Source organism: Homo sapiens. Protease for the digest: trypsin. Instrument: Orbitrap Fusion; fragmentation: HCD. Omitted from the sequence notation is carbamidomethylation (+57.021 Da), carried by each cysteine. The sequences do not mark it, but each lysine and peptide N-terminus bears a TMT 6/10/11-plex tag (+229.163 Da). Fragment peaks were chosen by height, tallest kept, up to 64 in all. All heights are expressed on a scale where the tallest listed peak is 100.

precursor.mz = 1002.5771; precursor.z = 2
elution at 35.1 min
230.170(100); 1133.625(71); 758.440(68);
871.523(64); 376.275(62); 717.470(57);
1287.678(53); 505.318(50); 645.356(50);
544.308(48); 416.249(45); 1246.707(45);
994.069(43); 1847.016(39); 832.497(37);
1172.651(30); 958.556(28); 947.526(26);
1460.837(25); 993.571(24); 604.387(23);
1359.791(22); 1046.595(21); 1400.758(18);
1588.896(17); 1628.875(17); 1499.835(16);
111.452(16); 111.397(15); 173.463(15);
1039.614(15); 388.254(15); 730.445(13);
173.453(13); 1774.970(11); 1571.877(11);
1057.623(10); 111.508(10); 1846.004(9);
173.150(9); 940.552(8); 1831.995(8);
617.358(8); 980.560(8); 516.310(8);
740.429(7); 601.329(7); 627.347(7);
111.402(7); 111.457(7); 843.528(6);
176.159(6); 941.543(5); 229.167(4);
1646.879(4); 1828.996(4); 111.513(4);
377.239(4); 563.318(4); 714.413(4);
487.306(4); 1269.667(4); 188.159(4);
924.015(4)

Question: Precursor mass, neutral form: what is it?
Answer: 2003.140 Da, where the mass equals 2 times (m/z − 1.00728).

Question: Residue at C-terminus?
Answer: The residue is lysine (K).

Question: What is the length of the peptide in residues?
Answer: Peptide length = 13 residues.

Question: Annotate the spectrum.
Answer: 230.17 (intact tag), 376.28 (y1), 388.25 (a1), 416.25 (b1), 487.31 (y2-18), 505.32 (y2), 516.31 (a2), 544.31 (b2), 604.39 (y3), 617.36 (a3), 627.35 (b3-18), 645.36 (b3), 717.47 (y4), 730.45 (a4), 740.43 (b4-18), 758.44 (b4), 832.50 (y5), 843.53 (a5), 871.52 (b5), 940.55 (b6-18), 947.53 (y6), 958.56 (b6), 993.57 (p-18^2+), 994.07 (p-17^2+), 1039.61 (b7-18), 1046.60 (y7), 1057.62 (b7), 1133.63 (y8), 1172.65 (b8), 1246.71 (y9), 1269.67 (b9-18), 1287.68 (b9), 1359.79 (y10), 1400.76 (b10), 1460.84 (y11), 1499.84 (b11), 1571.88 (y12-17), 1588.90 (y12), 1628.88 (b12)

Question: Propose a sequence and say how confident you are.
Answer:
#1 WQTLLSVDDLVEK: very strong